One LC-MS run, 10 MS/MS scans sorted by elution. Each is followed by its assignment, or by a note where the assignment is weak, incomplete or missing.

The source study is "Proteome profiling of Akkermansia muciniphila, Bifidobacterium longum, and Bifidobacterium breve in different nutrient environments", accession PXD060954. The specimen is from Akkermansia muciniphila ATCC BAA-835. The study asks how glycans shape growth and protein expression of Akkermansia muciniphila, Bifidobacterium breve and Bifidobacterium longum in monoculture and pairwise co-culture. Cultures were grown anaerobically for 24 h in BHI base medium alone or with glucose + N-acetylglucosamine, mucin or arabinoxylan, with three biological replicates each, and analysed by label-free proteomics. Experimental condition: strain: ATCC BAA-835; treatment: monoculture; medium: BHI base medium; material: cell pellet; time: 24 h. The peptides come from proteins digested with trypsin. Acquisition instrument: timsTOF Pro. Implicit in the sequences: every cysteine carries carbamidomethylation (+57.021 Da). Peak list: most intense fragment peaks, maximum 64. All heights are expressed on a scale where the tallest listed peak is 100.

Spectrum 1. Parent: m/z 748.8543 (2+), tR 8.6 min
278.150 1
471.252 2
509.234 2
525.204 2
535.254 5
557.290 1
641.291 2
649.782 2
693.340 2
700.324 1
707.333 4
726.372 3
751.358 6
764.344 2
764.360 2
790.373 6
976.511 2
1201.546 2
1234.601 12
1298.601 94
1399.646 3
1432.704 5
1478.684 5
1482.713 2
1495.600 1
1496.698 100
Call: PTPPNAEPSAPGSM[+15.9949]K
Reliability: tentative, 45%
Other contenders: PTPPNAEPSAP[+15.9949]GSMK (tentative, 40%)
Protein: Catalase (Amuc_2070, B2UPA8)
Protein positions: 40-54
What each peak is (first sequence):
ion	m/z
b3-H2O	278.150
y5-CH4SO	471.252
int(PPNAE)	509.234
y5	535.254
y13-NH3++	641.291
y14++	700.324
b7	707.333
y8-CH4SO	726.372
y8	790.373
y12	1201.546
y13-CH4SO	1234.601
y13	1298.601
y14	1399.646
precursor	1496.698

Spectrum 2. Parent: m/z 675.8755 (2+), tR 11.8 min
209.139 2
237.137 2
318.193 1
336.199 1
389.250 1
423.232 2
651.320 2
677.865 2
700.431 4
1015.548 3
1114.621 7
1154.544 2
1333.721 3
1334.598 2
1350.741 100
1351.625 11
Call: HVVSNNPTLLTR
Reliability: good, 90%
Other contenders: none close
Calculated mass: 1349.7415 Da
Mass error: -3.8 ppm
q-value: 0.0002
Protein: Transcriptional regulator, DeoR family (Amuc_0468, B2UNT6)
Protein positions: 114-125
What each peak is:
ion	m/z
a2	209.139
b2	237.137
b3-H2O	318.193
b3	336.199
y3	389.250
b4	423.232
b6	651.320
y6	700.431
y9	1015.548
y10	1114.621
precursor	1350.741

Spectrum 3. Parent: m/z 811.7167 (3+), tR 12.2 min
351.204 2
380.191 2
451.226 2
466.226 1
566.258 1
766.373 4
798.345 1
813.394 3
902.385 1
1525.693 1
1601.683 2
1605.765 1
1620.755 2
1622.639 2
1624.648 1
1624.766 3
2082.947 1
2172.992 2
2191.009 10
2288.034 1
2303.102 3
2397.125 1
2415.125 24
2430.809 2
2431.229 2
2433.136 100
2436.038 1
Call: ELHADSGVVLTASHNPSHDN[+0.9840]GFK
Reliability: good, 90%
Other contenders: none close
Calculated mass: 2432.1357 Da
Mass error: -3.0 ppm
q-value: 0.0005
Protein: Phosphoglucomutase/phosphomannomutase alpha/beta/alpha domain I (Amuc_0155, B2ULV5)
Protein positions: 185-207
What each peak is:
ion	m/z
y3	351.204
b3	380.191
b4	451.226
y4	466.226
b5	566.258
b15++	766.373
y8	902.385
y14	1525.693
y15	1624.766
b20	2082.947
y21-H2O	2172.992
y21	2191.009
precursor	2433.136

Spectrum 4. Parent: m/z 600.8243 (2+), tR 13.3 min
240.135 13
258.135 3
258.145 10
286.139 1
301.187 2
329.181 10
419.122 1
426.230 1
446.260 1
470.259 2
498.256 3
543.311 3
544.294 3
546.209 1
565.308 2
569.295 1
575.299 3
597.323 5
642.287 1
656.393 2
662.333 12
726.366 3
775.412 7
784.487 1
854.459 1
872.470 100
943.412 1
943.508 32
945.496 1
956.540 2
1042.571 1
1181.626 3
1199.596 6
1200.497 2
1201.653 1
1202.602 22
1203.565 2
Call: ASVAPISEAVEK
Reliability: firm, 99%
Other contenders: none close
Calculated mass: 1199.6398 Da
Mass error: -4.8 ppm
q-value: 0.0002
Protein: Uncharacterized protein (Amuc_1411, B2UKW1)
Protein positions: 140-151
What each peak is:
ion	m/z
b3-H2O	240.135
b3	258.145
a4	301.187
b4	329.181
b5	426.230
y4	446.260
int(PISEA)	498.256
y11++	565.308
y5	575.299
int(PISEAV)	597.323
y6	662.333
y7	775.412
y8-H2O	854.459
y8	872.470
y9	943.508
y10	1042.571

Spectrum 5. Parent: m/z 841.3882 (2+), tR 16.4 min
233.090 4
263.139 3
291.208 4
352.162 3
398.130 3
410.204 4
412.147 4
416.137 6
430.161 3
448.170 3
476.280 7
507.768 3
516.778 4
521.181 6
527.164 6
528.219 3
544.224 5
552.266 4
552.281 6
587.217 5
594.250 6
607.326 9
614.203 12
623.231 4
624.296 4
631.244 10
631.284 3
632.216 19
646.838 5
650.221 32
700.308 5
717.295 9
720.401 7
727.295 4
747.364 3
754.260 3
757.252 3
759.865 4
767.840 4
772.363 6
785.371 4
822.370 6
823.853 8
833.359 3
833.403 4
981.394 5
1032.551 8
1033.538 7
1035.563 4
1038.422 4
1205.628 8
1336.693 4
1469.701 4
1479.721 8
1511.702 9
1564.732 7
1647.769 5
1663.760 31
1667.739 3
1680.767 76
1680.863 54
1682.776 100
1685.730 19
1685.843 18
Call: N[+0.9840]SGSSSEPNTLMSTIR
Reliability: fair, 80%
Other contenders: none close
What each peak is:
ion	m/z
b5-H2O	416.137
y4	476.280
y9-H2O++	507.768
y9++	516.778
b6	521.181
y5	607.326
b7-H2O	632.216
b7	650.221
y6	720.401
y9	1032.551
y14	1479.721

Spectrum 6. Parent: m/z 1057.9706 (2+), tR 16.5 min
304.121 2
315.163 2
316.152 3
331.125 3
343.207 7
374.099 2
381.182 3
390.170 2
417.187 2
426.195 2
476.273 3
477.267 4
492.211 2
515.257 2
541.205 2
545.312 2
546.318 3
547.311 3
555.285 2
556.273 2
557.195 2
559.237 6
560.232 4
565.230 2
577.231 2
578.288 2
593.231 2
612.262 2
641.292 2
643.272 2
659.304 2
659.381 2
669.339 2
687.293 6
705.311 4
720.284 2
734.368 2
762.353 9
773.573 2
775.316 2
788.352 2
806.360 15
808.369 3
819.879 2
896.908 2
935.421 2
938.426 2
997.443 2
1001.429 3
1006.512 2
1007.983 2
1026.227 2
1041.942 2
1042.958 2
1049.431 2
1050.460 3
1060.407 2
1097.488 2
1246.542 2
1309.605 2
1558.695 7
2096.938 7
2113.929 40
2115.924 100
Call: IEM[+15.9949]DSLTPDYATPW[+31.9898]NTGR
Reliability: speculative, 35%
Other contenders: none close
What each peak is:
ion	m/z
b3	390.170
b6	705.311
y6	762.353
b7-H2O	788.352
b7	806.360
y17++	1001.429

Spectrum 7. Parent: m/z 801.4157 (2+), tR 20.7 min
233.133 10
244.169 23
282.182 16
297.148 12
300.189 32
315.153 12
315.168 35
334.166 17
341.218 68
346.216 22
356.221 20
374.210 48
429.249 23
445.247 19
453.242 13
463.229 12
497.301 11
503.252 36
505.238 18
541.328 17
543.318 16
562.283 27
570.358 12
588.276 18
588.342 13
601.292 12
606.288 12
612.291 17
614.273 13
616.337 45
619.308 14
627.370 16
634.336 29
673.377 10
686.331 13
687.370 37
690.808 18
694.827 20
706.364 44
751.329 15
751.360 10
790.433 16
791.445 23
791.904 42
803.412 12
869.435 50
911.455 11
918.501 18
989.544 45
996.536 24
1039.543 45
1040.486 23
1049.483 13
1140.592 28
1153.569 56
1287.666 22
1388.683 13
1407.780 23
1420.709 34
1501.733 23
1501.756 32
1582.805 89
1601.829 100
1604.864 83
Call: VLSFDGLYYTTPPK picked at isotope +1
Reliability: firm, 99%
Other contenders: none close
Calculated mass: 1599.8185 Da
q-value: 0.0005
Protein: Oxidoreductase domain protein (Amuc_1216, B2URF6)
Protein positions: 198-211
What each peak is:
ion	m/z
y2	244.169
b3-H2O	282.182
b3	300.189
y3	341.218
b4-H2O	429.249
y5	543.318
b5	562.283
b6-H2O	601.292
b6	619.308
y12-NH3++	686.331
y12++	694.827
y6	706.364
precursor-H2O++	791.904
y7	869.435
y9	1039.543
y12	1388.683
y13	1501.756

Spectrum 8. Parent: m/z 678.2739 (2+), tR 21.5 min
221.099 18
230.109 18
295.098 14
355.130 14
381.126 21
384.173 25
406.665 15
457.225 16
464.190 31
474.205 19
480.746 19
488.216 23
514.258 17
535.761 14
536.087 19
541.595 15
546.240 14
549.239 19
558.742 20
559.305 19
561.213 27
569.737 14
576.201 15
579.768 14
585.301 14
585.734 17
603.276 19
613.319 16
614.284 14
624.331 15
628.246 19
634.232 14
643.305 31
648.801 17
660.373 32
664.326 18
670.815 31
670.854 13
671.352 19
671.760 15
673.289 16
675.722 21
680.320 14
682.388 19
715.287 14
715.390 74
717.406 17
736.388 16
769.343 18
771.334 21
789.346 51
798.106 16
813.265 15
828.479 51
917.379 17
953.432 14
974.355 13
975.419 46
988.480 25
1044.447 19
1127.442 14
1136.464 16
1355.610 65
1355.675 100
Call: CILTDEGWCAM
Reliability: fair, 70%
Other contenders: none close
What each peak is:
ion	m/z
y2	221.099
y3	381.126
b5	603.276
b7-H2O	771.334
b7	789.346
b8	975.419

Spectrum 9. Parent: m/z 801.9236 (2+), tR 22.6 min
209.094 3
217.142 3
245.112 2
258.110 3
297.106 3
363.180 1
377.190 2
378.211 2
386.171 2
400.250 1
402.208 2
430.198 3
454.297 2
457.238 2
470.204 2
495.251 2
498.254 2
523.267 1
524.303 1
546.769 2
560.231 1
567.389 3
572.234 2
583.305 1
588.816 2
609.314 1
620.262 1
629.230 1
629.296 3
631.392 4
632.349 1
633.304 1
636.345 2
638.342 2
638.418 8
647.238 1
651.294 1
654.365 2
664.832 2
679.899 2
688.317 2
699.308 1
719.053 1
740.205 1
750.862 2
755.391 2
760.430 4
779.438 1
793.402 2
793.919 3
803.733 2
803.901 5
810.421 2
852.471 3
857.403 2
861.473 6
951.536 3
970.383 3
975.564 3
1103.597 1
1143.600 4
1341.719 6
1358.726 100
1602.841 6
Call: MIPTGELTEPFVIR
Reliability: fair, 65%
Other contenders: none close
What each peak is:
ion	m/z
int(PTGEL)	498.254
b6	629.296
y5	631.392
y6	760.430
precursor-NH3++	793.402
y7	861.473
y9	1103.597
y10-NH3	1143.600
y12-NH3	1341.719
y12	1358.726
precursor	1602.841

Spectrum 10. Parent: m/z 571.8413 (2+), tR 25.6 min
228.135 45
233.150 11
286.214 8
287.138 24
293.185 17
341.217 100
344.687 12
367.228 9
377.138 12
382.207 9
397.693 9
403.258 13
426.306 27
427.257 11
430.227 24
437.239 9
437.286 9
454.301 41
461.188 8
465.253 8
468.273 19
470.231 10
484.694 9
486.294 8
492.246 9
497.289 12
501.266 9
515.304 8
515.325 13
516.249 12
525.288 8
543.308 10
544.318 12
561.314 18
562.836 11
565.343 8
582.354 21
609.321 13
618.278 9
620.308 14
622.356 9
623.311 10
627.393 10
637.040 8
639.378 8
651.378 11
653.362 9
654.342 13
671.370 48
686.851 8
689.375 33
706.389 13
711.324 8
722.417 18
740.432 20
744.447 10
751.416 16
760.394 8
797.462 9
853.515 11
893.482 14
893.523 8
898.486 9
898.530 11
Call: LNLIQGTLGTL
Reliability: firm, 99%
Other contenders: none close
Calculated mass: 1141.6707 Da
Mass error: -2.3 ppm
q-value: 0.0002
Protein: Glycosyl hydrolase family 109 protein 1 (Amuc_0017, B2UL75)
Protein positions: 350-360
What each peak is:
ion	m/z
b2	228.135
y2	233.150
b3	341.217
y4	403.258
a4	426.306
b4	454.301
y5-H2O	486.294
y6-H2O	543.308
y6	561.314
precursor-H2O++	562.836
b5-NH3	565.343
b5	582.354
b6-NH3	622.356
b6	639.378
y7-H2O	671.370
y7	689.375
b7-H2O	722.417
b7	740.432
b8	853.515
b9-NH3	893.523
y9-NH3	898.530